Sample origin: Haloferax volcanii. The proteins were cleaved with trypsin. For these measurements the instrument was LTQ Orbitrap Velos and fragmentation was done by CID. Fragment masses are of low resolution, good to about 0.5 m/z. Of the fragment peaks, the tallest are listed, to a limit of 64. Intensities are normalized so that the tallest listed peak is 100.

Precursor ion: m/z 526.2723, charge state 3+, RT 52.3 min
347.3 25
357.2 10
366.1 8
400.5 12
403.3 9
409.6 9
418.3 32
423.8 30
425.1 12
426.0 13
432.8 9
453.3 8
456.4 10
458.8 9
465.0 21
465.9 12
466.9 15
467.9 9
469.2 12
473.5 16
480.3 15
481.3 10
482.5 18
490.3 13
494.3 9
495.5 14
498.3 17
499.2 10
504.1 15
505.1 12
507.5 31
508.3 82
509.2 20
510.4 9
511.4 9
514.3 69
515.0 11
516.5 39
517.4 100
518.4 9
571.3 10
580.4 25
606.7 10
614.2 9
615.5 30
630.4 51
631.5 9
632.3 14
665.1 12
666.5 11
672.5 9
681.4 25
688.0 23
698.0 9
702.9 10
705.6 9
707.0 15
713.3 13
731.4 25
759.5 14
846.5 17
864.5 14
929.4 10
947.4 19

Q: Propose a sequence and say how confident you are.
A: NTETGEVSELVATVK
Estimated confidence: 0.99
Alternative assignments: none close

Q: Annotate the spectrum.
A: 347.3 y3, 418.3 y4, 423.8 y8^2, 473.5 y9^2, 517.4 y5, 518.4 y5 M+1, 580.4 b11^2, 630.4 y6, 631.5 y6 M+1, 632.3 b6, 666.5 b13^2, 681.4 y13^2, 731.4 b7, 759.5 y7, 846.5 y8, 947.4 b9

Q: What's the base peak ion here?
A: At m/z 517.4 the ion is y5, which denotes the last 5 residues (VATVK), charge 1+.